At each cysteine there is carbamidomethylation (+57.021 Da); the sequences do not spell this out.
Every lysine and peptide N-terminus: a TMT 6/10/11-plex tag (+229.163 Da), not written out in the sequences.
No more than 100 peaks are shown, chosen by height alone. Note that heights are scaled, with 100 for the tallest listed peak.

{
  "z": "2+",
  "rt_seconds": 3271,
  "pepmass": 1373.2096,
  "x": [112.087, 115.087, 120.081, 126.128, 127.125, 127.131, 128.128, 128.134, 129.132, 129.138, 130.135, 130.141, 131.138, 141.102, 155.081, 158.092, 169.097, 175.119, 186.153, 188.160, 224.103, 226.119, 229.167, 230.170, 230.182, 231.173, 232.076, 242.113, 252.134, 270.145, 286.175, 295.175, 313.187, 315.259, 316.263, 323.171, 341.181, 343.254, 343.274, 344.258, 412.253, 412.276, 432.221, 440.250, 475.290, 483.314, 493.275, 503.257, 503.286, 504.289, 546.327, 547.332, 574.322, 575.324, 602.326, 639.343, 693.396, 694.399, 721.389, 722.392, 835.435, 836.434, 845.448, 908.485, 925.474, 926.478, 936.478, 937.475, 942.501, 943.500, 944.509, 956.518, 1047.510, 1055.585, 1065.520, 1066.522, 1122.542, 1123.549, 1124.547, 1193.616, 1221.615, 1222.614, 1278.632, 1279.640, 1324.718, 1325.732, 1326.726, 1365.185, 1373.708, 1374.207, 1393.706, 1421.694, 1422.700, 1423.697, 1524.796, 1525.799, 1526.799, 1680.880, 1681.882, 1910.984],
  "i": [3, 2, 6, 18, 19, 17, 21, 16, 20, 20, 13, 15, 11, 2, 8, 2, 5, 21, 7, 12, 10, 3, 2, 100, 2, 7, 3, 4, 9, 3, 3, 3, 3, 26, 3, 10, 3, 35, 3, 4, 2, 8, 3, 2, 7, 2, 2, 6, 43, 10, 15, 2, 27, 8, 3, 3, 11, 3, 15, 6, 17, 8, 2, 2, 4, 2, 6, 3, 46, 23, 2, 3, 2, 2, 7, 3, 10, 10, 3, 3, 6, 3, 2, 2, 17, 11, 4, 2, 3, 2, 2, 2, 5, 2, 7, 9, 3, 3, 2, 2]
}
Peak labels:
- 175.119: y1
- 432.221: y3
- 503.257: y4
- 602.326: y5
- 845.448: y8
- 942.501: y9
- 1055.585: y10
- 1324.718: y13
- 1524.796: y15
- 1680.880: y17
- 1910.984: y19
- 343.254: b1
- 503.286: b2
- 574.322: b3
- 721.389: b4
- 835.435: b5
- 936.478: b6
- 1065.520: b7
- 1122.542: b8
- 1221.615: b9
- 1278.632: b10
- 1421.694: b11
- 158.092: y1-NH3
- 925.474: y9-NH3
- 1047.510: b7-H2O
- 315.259: a1
- 475.290: a2
- 546.327: a3
- 693.396: a4
- 908.485: a6
- 1193.616: a9
- 1393.706: a11
- 141.102: int PA-CO
- 155.081: int PG
- 169.097: int PA
- 224.103: int PGS-H2O
- 232.076: int CA
- 242.113: int PGS
- 252.134: int PAT-H2O
- 270.145: int PAT
- 286.175: int ATI
- 341.181: int PGSV
- 440.250: int PGSVV
- 112.087: R-NH3 immonium
- 120.081: F immonium
- 230.170: intact tag
- 126.128: reporter ion
- 127.125: reporter ion
- 127.131: reporter ion
- 128.128: reporter ion
- 128.134: reporter ion
- 129.132: reporter ion
- 129.138: reporter ion
- 130.135: reporter ion
- 130.141: reporter ion
- 131.138: reporter ion
- 231.173: intact tag M+1
- 316.263: a1 M+1
- 344.258: b1 M+1
- 504.289: b2 M+1
- 547.332: a3 M+1
- 575.324: b3 M+1
- 694.399: a4 M+1
- 722.392: b4 M+1
- 836.434: b5 M+1
- 926.478: y9-NH3 M+1
- 937.475: b6 M+1
- 943.500: y9 M+1
- 944.509: y9 M+2
- 1066.522: b7 M+1
- 1123.549: b8 M+1
- 1124.547: b8 M+2
- 1222.614: b9 M+1
- 1279.640: b10 M+1
- 1325.732: y13 M+1
- 1326.726: y13 M+2
- 1525.799: y15 M+1
- 1526.799: y15 M+2
- 1681.882: y17 M+1
Best candidate: ICAFNTEGVGE(me)PATIPGSVVAQER (fairly confident, 90%)
Elemental formula: C116[13C]4H194N31[15N]O39S; Monoisotopic mass: 2744.4006 Da; Error: +1.5 ppm; Cleavages seen: 18 of 23; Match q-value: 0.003; Protein: Titin (Ttn, A2ASS6); Precursor neutral mass: 2744.405 Da; Order not fixed by the main ion series: P12-T14, G17-V19, Q22-E23

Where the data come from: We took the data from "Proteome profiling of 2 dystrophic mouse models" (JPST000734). This one is from Mus musculus. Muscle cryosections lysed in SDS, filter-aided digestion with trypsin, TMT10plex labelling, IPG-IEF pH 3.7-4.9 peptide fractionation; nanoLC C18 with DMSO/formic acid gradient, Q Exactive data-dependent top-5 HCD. Recorded for this sample: strain: C57BL/6 background; material: tibialis anterior muscle; health: mixed: healthy and Duchenne muscular dystrophy models; multiplexed genotypes: wild type, mdx, mdx52 (3 mice each); fraction: IEF fraction 53. Protein cleavage by trypsin. Spectra were recorded on Q Exactive using HCD fragmentation.